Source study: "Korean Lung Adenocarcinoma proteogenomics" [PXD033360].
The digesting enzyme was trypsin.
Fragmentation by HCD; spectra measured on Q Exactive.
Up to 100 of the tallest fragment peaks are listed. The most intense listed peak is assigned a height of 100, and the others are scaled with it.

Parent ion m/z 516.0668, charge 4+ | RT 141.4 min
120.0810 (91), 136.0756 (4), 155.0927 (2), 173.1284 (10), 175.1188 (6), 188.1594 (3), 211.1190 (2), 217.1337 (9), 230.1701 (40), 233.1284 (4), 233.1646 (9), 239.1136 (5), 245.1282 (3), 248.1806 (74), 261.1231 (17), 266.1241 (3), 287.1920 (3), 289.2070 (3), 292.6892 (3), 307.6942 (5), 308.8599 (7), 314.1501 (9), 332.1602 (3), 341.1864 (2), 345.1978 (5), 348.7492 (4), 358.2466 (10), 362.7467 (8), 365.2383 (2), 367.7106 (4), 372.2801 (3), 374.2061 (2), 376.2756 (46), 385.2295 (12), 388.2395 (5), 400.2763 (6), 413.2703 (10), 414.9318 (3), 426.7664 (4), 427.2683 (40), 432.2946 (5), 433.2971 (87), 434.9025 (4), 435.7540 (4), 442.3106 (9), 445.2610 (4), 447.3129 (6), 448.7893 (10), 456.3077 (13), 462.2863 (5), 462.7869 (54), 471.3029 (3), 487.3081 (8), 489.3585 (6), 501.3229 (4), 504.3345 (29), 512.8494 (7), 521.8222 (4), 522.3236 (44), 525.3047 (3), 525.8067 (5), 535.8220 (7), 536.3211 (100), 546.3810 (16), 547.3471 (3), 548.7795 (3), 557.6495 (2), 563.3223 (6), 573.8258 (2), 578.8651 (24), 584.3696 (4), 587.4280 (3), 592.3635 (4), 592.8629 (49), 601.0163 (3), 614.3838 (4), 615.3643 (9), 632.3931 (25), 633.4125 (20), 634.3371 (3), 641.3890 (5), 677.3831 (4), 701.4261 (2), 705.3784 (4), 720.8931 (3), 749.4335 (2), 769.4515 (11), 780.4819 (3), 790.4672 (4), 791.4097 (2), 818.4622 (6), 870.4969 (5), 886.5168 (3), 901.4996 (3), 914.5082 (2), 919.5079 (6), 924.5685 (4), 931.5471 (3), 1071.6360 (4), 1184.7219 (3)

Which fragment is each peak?
376.2756: y(1) +K(tmt); 433.2971: y(2) +G; 546.3810: y(3) +L; 633.4125: y(4) +S; 780.4819: y(5) +F; 587.4280: b(1) +(tmt)-K(tmt); 362.7467: b(2)^2+ +H; 427.2683: b(3)^2+ +E; 924.5685: b(4) +A; 462.7869: b(4)^2+; 308.8599: b(4)^3+; 1071.6360: b(5) +F; 536.3211: b(5)^2+; 1184.7219: b(6) +L; 592.8629: b(6)^2+; 641.3890: b(7)^2+ +P; 749.4335: b(9)-H2O^2+; 217.1337: int. PF-CO; 245.1282: int. PF; 314.1501: int. PFS-H2O; 332.1602: int. PFS; 120.0810: immonium F; 230.1701: whole tag

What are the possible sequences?
(tmt)-K(tmt)HEAFLPFSLGK(tmt)
Confidence: 0.99

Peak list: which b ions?
b1, b2, b3, b4, b5, b6 and b7.